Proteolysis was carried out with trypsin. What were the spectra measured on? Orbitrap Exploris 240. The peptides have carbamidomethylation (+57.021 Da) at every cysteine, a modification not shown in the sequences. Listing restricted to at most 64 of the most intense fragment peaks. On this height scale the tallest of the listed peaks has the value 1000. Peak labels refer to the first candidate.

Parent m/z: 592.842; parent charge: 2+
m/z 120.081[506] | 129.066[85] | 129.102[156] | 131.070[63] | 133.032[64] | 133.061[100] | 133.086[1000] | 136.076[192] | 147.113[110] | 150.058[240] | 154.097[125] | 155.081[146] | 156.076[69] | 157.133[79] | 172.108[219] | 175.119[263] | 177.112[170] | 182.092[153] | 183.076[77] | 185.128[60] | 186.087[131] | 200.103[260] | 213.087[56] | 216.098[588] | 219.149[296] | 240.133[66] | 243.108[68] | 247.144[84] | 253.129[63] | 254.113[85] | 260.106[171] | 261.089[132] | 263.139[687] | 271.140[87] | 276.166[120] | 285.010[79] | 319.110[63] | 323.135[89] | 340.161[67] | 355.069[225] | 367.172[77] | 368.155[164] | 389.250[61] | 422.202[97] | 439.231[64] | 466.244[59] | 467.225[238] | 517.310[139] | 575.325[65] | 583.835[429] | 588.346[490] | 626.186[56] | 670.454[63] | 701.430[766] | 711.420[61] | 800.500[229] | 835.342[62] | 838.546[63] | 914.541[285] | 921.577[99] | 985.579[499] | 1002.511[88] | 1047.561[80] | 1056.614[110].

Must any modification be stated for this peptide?
None to report.

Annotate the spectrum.
701.43 (y6), 985.58 (y9), 588.35 (y5), 583.84 (precursor-H2O²⁺), 914.54 (y8), 175.12 (y1), 200.10 (b2), 467.23 (b5-NH3), 800.50 (y7), 172.11 (a2), 368.16 (b4-NH3), 182.09 (b2-H2O), 517.31 (y4), 186.09 (int(AN)), 276.17 (y2), 1056.61 (y10), 271.14 (b3), 254.11 (b3-NH3), 157.13 (int(LA-CO)), 367.17 (b4-H2O), 183.08 (b2-NH3), 253.13 (b3-H2O), 389.25 (y3), 185.13 (int(LA)), 466.24 (b5-H2O)

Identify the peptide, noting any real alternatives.
QAANVLAQITR, probability 0.99

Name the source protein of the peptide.
Propionyl CoA carboxylase beta subunit (lpg1827, Q5ZUH1, Legionella pneumophila), residues 449 to 459.